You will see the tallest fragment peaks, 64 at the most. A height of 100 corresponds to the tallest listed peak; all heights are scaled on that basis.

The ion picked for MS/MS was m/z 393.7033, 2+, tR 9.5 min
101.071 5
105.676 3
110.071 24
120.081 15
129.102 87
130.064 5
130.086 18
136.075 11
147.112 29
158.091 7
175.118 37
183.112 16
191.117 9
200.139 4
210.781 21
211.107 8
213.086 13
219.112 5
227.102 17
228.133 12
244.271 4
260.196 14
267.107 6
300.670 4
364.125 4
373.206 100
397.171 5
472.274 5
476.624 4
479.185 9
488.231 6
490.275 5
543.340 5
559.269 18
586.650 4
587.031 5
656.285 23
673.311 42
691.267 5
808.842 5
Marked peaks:
y1+ 147.11
y3+ 373.21
y4+ 488.23
y5+ 559.27
y6+ 673.31
b2+ 228.13
y1-H2O+ 129.10
y1-NH3+ 130.09
y6-NH3+ 656.29
b2-NH3+ 211.11
b4-NH3+ 397.17
a2+ 200.14
DP internal 213.09
PE internal 227.10
Sequences that fit:
#1 LNADPEK, probability 99%
Modifications: none
Elemental formula: C33H55N9O13
Monoisotopic mass: 785.3919 Da
Bond coverage: 5 of 6
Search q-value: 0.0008
From protein: Uncharacterized protein LOC116300735 (LOC116300735, A0A6P8IFK0)
Location: 33-39
Stretches of unproven order: P5-E6

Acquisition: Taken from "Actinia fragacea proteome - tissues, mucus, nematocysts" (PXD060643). The sample derives from Actinia fragacea. For digestion, trypsin was used. Mass spectrometer used: Q Exactive HF.